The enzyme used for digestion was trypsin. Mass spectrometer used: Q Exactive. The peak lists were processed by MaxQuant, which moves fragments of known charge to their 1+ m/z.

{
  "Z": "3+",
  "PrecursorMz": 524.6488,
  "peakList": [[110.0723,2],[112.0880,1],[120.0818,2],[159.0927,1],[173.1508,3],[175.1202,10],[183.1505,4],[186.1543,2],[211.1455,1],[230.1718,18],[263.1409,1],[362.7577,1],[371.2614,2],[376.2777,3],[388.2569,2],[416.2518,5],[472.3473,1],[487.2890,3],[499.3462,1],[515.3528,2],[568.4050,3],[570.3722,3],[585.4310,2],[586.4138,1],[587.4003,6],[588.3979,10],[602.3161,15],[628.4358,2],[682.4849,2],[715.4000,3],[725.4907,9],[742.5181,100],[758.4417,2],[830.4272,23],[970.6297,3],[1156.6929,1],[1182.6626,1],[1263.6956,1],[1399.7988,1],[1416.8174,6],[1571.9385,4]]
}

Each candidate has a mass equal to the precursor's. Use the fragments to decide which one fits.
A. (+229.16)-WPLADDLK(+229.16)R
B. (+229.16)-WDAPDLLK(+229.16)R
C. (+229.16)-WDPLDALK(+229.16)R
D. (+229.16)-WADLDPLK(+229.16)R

D

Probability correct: 0.99
Peaks accounted for: 112.0880 (immonium R-NH3) | 159.0927 (immonium W) | 175.1202 (y1) | 183.1505 (internal-PL-CO) | 211.1455 (internal-PL) | 230.1718 (tag ion) | 388.2569 (a1) | 416.2518 (b1) | 487.2890 (b2) | 515.3528 (y2-NH3) | 568.4050 (internal-PLK(+229.16)) | 602.3161 (b3) | 628.4358 (y3-NH3) | 715.4000 (b4) | 725.4907 (y4-NH3) | 742.5181 (y4) | 830.4272 (b5) | 970.6297 (y6) | 1156.6929 (y8) | 1571.9385 (prec)